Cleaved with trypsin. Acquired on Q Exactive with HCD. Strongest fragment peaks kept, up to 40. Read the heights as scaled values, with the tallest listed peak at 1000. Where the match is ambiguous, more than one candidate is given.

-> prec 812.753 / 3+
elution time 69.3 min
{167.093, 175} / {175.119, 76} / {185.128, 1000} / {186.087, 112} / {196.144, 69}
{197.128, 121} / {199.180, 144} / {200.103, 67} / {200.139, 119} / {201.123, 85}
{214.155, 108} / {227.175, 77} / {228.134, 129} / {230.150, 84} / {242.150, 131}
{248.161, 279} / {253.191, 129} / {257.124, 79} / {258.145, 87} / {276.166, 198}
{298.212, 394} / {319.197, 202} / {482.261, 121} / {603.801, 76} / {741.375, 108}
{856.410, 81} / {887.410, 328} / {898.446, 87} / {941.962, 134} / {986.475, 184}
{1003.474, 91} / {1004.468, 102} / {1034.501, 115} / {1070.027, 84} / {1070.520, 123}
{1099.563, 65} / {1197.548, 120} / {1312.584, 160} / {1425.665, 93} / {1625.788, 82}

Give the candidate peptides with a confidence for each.
ALLAGQSGISLIDH[+57.0215]FDTSAYATK (90%)

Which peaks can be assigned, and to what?
185.128 (b2) | 186.087 (internal GQ) | 199.180 (internal LL-CO) | 201.123 (internal IS) | 227.175 (internal LL) | 230.150 (y2-H2O) | 242.150 (internal LAG) | 248.161 (y2) | 257.124 (internal AGQ) | 258.145 (internal SGI) | 298.212 (b3) | 319.197 (y3) | 482.261 (y4) | 741.375 (y7) | 856.410 (y8) | 898.446 (y16^2+) | 941.962 (y17^2+) | 1003.474 (y9) | 1034.501 (y19^2+) | 1070.027 (y20^2+) | 1070.520 (y20^2+ M+1) | 1197.548 (y10) | 1312.584 (y11) | 1425.665 (y12) | 1625.788 (y14)

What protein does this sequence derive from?
3-oxoacyl-[acyl-carrier-protein] synthase 2 (fabF, P0AAI7), residues 27 to 49.

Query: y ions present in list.
y2, y3, y4, y7, y8, y9, y10, y11, y12, y14, y16, y17, y19 and y20.